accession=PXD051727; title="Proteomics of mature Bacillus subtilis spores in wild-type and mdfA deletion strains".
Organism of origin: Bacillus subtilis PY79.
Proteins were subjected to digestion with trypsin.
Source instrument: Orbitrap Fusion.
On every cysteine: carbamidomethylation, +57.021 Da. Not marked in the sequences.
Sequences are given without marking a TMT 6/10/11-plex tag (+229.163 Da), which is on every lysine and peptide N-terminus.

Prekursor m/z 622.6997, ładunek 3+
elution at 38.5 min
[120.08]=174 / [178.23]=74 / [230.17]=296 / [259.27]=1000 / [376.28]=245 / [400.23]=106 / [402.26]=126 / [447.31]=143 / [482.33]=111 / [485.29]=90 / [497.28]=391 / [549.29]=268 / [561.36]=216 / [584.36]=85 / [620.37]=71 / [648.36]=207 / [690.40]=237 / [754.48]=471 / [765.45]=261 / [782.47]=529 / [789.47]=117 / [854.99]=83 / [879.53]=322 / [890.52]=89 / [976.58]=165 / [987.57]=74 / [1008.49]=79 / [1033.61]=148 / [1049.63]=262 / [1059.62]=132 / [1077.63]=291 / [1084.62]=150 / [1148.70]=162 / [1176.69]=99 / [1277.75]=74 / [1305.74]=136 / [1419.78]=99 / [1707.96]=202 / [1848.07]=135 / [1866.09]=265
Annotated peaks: y1 +K at 376.28, y2 +A at 447.31, y3 +N at 561.36, y4 +E at 690.40, y5 +V at 789.47, y6 +T at 890.52, y7 +P at 987.57, y8 +P at 1084.62, b5 at 782.47, b6 +P at 879.53, b7 +P at 976.58, b8 +T at 1077.63, b9 +V at 1176.69, b10 +E at 1305.74, b11 +N at 1419.78, b2-NH3 at 482.33, b5-NH3 at 765.45, b8-H2O at 1059.62, a5 at 754.48, a8 at 1049.63, a9 at 1148.70, a10 at 1277.75, precursor at 1866.09, cleaved tag at 230.17
Assignment: LRPGEPPTVENAK
Reliability: 99%
Chemical formula: C77[13C]8H142N20[15N]2O24 | Theoretical neutral mass: 1865.0776 Da | Precursor error: -0.2 ppm | Explained intensity: 60% | Bonds covered: 8 of 12 | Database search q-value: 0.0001 | Measured neutral mass: 1865.077 Da | Residues the ladder does not order: L1-E5
Probable co-eluting peptide: TAM[+15.9949]VFGQM[+15.9949]NEPPGAR [z=3] - y4 at 400.23, b2 at 402.26, y5 at 497.28, b3 at 549.29, b4 at 648.36